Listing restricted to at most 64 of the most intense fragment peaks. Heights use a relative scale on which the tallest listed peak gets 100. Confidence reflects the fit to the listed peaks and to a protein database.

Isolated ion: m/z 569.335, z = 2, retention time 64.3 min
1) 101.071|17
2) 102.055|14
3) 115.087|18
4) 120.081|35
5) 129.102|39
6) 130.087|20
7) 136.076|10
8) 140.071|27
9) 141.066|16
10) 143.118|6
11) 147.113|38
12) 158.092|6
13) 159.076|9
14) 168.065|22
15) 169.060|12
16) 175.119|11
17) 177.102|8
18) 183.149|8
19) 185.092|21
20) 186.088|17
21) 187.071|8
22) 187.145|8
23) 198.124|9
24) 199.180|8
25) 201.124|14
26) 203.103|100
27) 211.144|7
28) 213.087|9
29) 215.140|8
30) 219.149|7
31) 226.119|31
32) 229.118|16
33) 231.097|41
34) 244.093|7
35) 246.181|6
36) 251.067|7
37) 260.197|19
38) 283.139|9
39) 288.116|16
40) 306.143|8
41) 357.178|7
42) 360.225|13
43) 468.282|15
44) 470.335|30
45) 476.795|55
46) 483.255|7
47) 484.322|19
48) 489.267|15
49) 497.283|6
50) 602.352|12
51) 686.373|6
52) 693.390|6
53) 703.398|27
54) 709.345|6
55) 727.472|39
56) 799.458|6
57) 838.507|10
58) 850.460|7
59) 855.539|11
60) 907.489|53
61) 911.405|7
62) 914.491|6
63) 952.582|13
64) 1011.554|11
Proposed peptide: ANPQGSLPILK, probability 0.99
PTMs: none; Elemental formula: C51H88N14O15; Calculated monoisotopic mass: 1136.6554 Da; Backbone bonds with an ion: 6 of 10; Taxon: Chlorella vulgaris; Neutral mass: 1136.655 Da; Order not shown by the fragments: A1-N2, G5-L7, P8-I9
Labelled peaks:
101.071 → imm Q
129.102 → y1-H2O
130.087 → y1-NH3
147.113 → y1
158.092 → a2
169.060 → b2-NH3
186.088 → b2
260.197 → y2
283.139 → b3
468.282 → y9-NH3++
470.335 → y4
476.795 → y9++
483.255 → internal PQGSL
727.472 → y7
838.507 → y8-NH3
952.582 → y9
Probably mixed in: TEGFTLENVK [z=2] - b2 231.097, y2 246.181, y3 360.225, y4 489.267, y5 602.352, y6 703.398, y8 907.489

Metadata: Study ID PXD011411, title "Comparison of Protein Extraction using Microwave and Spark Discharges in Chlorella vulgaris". Derived from Chlorella vulgaris. Sample conditions: material: whole cells; treatment: spark discharge; extract: pellet; time: directly processed. Digestion protease: trypsin. Spectra were recorded on Q Exactive using HCD fragmentation.